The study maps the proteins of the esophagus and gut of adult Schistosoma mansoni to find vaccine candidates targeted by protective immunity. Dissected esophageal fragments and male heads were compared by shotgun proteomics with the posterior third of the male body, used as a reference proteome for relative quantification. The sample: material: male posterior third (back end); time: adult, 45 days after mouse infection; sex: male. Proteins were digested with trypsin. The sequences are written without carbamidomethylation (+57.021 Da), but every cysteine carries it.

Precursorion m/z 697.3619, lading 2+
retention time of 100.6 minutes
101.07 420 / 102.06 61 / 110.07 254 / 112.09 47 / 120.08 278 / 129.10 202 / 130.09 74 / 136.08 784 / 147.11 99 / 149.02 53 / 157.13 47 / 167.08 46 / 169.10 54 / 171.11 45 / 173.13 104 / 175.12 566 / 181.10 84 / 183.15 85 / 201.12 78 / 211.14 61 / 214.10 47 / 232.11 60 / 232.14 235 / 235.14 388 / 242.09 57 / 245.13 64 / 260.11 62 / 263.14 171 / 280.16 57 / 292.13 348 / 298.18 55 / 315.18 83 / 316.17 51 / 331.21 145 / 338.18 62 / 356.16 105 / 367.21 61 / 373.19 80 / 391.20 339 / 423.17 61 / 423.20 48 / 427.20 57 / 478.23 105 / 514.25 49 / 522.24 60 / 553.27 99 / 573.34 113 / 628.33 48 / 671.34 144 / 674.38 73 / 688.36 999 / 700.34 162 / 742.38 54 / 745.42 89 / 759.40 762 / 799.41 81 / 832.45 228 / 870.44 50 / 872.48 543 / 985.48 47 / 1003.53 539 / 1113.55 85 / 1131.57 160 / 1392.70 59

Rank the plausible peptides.
- VYQMLAPLSTDR, near certain, 99%

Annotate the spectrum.
688.36 = y6, 136.08 = Imm-Y, 759.40 = y7, 175.12 = y1, 872.48 = y8, 1003.53 = b9, 101.07 = Imm-Q, 235.14 = a2, 292.13 = internal-YQ, 391.20 = b3, 263.14 = b2, 1131.57 = y10, 671.34 = y6-NH3, 478.23 = y4, 173.13 = internal-LS-CO, 183.15 = internal-PL-CO, 373.19 = b3-H2O, 201.12 = internal-LS, 245.13 = b2-H2O, 260.11 = internal-QM, 211.14 = internal-PL, 423.17 = internal-YQM, 232.11 = internal-QM-CO, 522.24 = b4, 280.16 = internal-PLS-H2O, 298.18 = internal-PLS, 742.38 = y7-NH3, 169.10 = internal-AP, 316.17 = internal-MLA, 514.25 = internal-PLSTD, 112.09 = Imm-R-NH3

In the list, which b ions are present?
b2, b3, b4 and b9.

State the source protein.
Heterogeneous nuclear ribonucleoprotein K (A0A5K4FEM7), residues 169 to 180 (not unique: other genes encoding it, 2).